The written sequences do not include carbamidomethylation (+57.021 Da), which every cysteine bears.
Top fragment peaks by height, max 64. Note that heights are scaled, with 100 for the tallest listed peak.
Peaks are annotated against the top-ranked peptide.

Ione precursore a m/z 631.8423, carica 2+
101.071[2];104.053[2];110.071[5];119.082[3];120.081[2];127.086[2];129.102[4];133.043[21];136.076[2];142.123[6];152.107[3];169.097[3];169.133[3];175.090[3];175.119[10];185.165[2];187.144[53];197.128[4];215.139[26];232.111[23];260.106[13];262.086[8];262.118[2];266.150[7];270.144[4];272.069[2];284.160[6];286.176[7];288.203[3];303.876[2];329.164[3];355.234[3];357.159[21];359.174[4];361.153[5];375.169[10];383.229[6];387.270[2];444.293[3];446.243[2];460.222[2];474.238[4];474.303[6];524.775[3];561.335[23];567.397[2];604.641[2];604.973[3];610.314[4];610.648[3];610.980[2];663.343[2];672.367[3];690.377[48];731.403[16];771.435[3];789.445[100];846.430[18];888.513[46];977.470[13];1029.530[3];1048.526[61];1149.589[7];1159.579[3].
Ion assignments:
175.12 → y(1)+
288.20 → y(2)+
387.27 → y(3)+
474.30 → y(4)+
561.34 → y(5)+
690.38 → y(6)+
789.45 → y(7)+
888.51 → y(8)+
524.78 → y(9)++
1149.59 → y(10)+
215.14 → b(2)+
375.17 → b(3)+
474.24 → b(4)+
672.37 → y(6)-H2O+
771.44 → y(7)-H2O+
197.13 → b(2)-H2O+
357.16 → b(3)-H2O+
187.14 → a(2)+
446.24 → a(4)+
232.11 → int CV-CO
260.11 → int CV
262.09 → int TC
359.17 → int CVV
361.15 → int TCV
460.22 → int TCVV
133.04 → imm C(cam)
Suggested sequence: LTCVVESSVLR
Estimated confidence: 99%
Calculated monoisotopic mass: 1261.6700 Da
Error: +0.0 ppm
Bonds covered: 10 of 10
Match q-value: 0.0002
Neutral mass: 1261.670 Da

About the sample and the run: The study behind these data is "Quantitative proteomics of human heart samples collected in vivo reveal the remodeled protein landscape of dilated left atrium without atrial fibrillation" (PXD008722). Organism(s): Homo sapiens. Sample details: material: right atrium biopsy; clinical group: mitral valve regurgitation; fraction: 6. Digestion: trypsin. The peptide ions were fragmented by HCD; the mass spectrometer was Q Exactive.